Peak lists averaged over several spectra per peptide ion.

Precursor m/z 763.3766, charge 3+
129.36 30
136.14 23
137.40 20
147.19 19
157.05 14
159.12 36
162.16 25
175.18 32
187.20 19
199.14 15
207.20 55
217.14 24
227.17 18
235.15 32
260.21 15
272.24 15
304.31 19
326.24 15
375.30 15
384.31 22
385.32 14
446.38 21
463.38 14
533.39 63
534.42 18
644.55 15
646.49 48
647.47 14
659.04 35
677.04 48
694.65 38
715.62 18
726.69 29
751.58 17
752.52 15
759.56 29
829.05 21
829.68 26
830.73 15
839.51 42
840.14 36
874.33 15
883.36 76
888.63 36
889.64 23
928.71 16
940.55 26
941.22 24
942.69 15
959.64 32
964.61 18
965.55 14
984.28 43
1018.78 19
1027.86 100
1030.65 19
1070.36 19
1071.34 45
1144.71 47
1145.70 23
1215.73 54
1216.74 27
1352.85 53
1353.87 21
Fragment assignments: 175.18 y1, 207.20 a2, 217.14 b2-18, 235.15 b2, 375.30 y3, 446.38 y4, 533.39 y5, 534.42 y5+i, 646.49 y6, 647.47 y6+i, 677.04 y13(2+), 726.69 y14(2+), 759.56 y7, 839.51 y16(2+), 883.36 y17(2+), 888.63 y8, 889.64 y8+i, 940.55 y18(2+), 942.69 y9-17, 959.64 y9, 984.28 y19(2+), 1018.78 y20-18(2+), 1027.86 y20(2+), 1030.65 y10, 1071.34 y21(2+), 1144.71 y11, 1145.70 y11+i, 1215.73 y12, 1216.74 y12+i, 1352.85 y13, 1353.87 y13+i
Leading candidate: FSSSDSPEVHANAAEILSAVTR
Certainty: high
Modified residues: none
Elemental formula: C97H154N28O36
Matched intensity: 63%
Order taken from the database: P7-E8, V20-T21

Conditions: The sample was obtained from Zea mays. Peptide fragmentation: HCD. MS2 resolution: low (0.5 m/z tolerance).